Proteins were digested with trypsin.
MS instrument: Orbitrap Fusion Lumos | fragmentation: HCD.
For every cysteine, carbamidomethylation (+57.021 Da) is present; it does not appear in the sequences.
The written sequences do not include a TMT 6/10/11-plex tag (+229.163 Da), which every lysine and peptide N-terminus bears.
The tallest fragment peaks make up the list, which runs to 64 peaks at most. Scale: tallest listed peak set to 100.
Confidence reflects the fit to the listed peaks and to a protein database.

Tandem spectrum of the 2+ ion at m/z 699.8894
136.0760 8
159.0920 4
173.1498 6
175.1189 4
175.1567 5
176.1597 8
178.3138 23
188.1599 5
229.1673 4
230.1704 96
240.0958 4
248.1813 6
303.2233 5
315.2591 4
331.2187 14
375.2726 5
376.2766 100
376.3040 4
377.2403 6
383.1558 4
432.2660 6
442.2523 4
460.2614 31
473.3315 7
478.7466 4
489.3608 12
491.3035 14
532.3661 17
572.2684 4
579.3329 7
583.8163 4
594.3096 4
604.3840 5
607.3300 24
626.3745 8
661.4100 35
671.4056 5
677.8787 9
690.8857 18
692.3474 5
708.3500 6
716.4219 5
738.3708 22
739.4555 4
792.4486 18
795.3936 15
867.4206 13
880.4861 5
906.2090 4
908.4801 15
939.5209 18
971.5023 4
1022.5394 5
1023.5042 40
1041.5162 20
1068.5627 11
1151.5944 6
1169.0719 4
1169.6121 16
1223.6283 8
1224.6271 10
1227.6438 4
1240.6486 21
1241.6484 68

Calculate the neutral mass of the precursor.
The neutral mass is 1397.764 Da, from (m/z − 1.00728) × 2.

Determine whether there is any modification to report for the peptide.
No modification to report.

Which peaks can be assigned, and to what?
376.2766 = y1+ | 491.3035 = y2+ | 604.3840 = y3+ | 661.4100 = y4+ | 792.4486 = y5+ | 939.5209 = y6+ | 1068.5627 = y7+ | 331.2187 = b1+ | 460.2614 = b2+ | 607.3300 = b3+ | 738.3708 = b4+ | 795.3936 = b5+ | 908.4801 = b6+ | 1023.5042 = b7+ | 442.2523 = b2-H2O+ | 303.2233 = a1+ | 432.2660 = a2+ | 579.3329 = a3+ | 880.4861 = a6+ | 690.8857 = precursor-H2O++ | 230.1704 = intact tag

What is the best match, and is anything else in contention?
1. TEFMGIDK, 99%

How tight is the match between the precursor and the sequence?
Compared with the calculated m/z (699.8888), the error amounts to +0.9 ppm.

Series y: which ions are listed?
y1, y2, y3, y4, y5, y6 and y7.

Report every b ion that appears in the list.
b1, b2, b3, b4, b5, b6 and b7.

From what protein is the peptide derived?
Probable xyloglucan endotransglucosylase/hydrolase protein 11 (XTH11, Q9SMP1), residues 219 to 226; it is shared, with other genes numbering 3.